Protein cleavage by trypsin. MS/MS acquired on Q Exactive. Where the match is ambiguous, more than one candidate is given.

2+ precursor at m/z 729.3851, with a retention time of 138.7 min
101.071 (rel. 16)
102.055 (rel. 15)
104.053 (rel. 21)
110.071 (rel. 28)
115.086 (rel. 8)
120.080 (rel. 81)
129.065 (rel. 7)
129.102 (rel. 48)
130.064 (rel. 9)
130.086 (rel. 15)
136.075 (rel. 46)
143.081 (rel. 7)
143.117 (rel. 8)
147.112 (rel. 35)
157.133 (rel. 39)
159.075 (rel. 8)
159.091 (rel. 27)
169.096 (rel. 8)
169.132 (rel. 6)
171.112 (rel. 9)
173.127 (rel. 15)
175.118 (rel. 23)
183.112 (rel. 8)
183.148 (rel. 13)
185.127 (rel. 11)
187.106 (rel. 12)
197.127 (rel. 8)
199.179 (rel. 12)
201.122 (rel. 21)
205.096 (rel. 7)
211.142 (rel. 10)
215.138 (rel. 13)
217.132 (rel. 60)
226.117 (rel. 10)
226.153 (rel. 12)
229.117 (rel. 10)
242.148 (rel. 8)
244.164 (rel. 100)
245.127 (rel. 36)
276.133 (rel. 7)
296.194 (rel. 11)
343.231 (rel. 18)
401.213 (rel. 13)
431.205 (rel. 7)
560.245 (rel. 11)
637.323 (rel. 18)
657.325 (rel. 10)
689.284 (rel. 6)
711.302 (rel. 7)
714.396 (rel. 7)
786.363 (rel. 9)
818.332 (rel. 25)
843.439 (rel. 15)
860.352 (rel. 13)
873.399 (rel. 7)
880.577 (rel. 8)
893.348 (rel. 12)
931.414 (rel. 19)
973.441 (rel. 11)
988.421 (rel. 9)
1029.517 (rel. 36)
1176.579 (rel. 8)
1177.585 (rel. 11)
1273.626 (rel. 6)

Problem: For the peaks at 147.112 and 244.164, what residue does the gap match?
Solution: The gap comes to 97.052. The residue that fits is proline (P), residue mass 97.053.

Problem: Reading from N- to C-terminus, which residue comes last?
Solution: Lysine (K)

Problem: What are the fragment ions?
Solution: 147.112 = y1 +K | 244.164 = y2 +P | 343.231 = y3 +V | 714.396 = y6 +EEI | 843.439 = y7 +E | 1029.517 = y8 +W | 1176.579 = y9 +F | 1273.626 = y10 +P | 637.323 = y10(2+) | 185.127 = b2 +AL | 873.399 = b7 | 129.102 = y1-H2O | 130.086 = y1-NH3 | 226.153 = y2-H2O | 157.133 = a2 | 431.205 = internal PFW | 560.245 = internal PFWE | 689.284 = internal PFWEE | 818.332 = internal PFWEEE | 102.055 = immonium E | 120.080 = immonium F | 159.091 = immonium W | 1177.585 = y9 iso1

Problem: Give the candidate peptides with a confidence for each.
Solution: ALPFWEEEIVPK [secure]

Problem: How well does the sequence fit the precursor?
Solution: From the calculated m/z, 729.3874, an error of -3.1 ppm follows.

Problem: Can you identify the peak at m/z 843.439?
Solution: For m/z 843.439, the assignment is y7: the last 7 residues (EEEIVPK), charge 1+.